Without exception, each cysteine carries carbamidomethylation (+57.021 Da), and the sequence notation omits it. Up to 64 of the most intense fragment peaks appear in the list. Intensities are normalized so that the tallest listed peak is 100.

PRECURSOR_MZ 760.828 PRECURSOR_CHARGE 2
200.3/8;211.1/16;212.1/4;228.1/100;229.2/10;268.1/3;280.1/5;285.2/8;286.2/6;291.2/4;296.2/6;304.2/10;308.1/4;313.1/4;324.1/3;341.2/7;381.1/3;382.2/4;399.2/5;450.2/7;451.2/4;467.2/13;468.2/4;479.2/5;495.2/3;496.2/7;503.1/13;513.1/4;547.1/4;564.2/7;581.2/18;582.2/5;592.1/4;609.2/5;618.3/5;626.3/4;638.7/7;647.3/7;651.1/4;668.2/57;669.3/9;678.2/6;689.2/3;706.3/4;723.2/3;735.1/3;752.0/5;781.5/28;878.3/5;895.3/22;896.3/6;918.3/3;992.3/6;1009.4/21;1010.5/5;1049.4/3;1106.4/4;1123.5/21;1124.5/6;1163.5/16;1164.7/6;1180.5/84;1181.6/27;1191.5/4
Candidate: GDIWMYHDPDSGK, 90%
Modified residues: none | Elemental formula: C67H93N17O22S | Intensity explained: 4% | Bond coverage: 4 of 12 | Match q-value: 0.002 | Source protein: PemK domain protein (zpaH, S5E0Y1) | Residues: 7-19 | Observed mass: 1519.641 Da
Ion assignments: y5 = 503.1, y3 = 291.2, y8 = 918.3, y9 = 1049.4, b3-H2O = 268.1

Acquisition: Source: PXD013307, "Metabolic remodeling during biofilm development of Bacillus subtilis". Organism of origin: Bacillus subtilis subsp. subtilis NCIB 3610 = ATCC 6051 = DSM 10. Sample conditions: strain: NCIB 3610; material: pellicle biofilm cells; time: 32 h. Digestion protease: trypsin. Fragmentation = HCD. Low-resolution MS/MS; allow 0.5 m/z on fragment masses.